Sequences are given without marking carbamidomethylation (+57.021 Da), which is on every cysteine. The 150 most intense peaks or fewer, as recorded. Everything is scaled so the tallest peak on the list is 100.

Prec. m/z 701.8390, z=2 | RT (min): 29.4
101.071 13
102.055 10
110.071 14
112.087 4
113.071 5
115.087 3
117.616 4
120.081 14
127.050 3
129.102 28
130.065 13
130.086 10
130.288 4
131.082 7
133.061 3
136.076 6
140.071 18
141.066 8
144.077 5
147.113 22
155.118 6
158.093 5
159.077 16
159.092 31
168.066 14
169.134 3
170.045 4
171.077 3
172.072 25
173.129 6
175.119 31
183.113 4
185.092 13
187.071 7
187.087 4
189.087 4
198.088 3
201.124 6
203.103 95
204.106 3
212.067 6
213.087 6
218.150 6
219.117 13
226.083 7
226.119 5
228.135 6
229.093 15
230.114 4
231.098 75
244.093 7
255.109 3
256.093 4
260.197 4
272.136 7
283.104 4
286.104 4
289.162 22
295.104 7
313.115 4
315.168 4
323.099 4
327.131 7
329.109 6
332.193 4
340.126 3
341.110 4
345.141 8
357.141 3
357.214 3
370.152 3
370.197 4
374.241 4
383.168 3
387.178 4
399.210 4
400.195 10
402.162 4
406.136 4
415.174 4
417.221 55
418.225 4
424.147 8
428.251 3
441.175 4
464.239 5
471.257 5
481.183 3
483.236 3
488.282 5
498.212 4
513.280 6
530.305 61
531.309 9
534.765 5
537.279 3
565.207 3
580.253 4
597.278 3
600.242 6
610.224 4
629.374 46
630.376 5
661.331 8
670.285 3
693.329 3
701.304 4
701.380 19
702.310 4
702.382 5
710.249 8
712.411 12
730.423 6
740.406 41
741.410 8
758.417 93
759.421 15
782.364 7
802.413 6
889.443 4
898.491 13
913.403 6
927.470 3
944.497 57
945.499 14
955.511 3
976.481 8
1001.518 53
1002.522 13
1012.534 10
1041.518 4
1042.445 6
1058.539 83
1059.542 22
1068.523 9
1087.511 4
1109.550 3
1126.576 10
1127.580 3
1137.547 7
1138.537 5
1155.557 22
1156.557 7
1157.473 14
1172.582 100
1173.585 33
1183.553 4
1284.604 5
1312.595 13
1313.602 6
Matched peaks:
101.07,imm Q
102.06,imm E
112.09,imm R-NH3
144.08,NG-CO internal
158.09,y1-NH3
159.09,imm W
172.07,NG internal
175.12,y1
203.10,a2
204.11,a2 iso1
213.09,b2-H2O
226.08,EN-H2O internal
229.09,NGG internal
231.10,b2
244.09,EN internal
272.14,y2-NH3
289.16,y2
327.13,b3-H2O
345.14,b3
399.21,y3-H2O
400.20,y3-NH3
402.16,b4
415.17,NGGW internal
417.22,y3
418.23,y3 iso1
441.18,b5-H2O
464.24,y7-NH3++
513.28,y4-NH3
530.31,y4
531.31,y4 iso1
629.37,y5
630.38,y5 iso1
693.33,parent-NH3++
740.41,y6-H2O
741.41,y6-H2O iso1
758.42,y6
759.42,y6 iso1
927.47,y7-NH3
944.50,y7
945.50,y7 iso1
1001.52,y8
1002.52,y8 iso1
1041.52,y9-NH3
1058.54,y9
1059.54,y9 iso1
1155.56,y10-NH3
1156.56,y10-NH3 iso1
1172.58,y10
1173.59,y10 iso1
1284.60,y11-NH3
Rank 1: TENGGWT[Formyl]VIQNR 90%
PTMs: formylation on T7
Chemical formula: C59H91N19O21
Monoisotopic mass: 1401.6637 Da
Error: -0.2 ppm
Matched intensity: 64%
Bond coverage: 10 of 11
Protein: Fibrinogen beta chain (Fgb, Q8K0E8)
Protein positions: 264-275
Organism: Mus musculus
Residues the ladder does not order: T1-E2

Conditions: Taxon: Mus musculus. Conditions of this sample: material: blood plasma. enzyme=trypsin. Fragmentation | HCD.